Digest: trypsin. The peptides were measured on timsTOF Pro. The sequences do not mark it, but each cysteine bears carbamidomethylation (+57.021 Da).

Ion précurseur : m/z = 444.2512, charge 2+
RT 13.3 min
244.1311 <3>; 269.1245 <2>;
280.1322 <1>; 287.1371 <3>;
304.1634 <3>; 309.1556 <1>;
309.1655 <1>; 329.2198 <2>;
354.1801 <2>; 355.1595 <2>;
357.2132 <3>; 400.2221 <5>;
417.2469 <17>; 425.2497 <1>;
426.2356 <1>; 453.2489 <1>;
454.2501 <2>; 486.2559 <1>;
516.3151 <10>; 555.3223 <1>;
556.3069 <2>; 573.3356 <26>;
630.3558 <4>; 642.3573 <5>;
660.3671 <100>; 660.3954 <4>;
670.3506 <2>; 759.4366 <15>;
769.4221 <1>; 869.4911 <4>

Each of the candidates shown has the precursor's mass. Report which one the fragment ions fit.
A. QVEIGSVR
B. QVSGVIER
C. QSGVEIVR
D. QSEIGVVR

The answer is QVSGVIER, option B. Matched b and y ions stand at 2 for A, 6 for B, 2 for C and 1 for D.

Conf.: almost certain, 99%
Fragment assignments: 244.1311 (internal VSG) | 287.1371 (y2-NH3) | 304.1634 (y2) | 354.1801 (b4-H2O) | 355.1595 (b4-NH3) | 357.2132 (internal SGVI) | 400.2221 (y3-NH3) | 417.2469 (y3) | 453.2489 (b5-H2O) | 516.3151 (y4) | 555.3223 (y5-H2O) | 556.3069 (y5-NH3) | 573.3356 (y5) | 642.3573 (y6-H2O) | 660.3671 (y6) | 759.4366 (y7)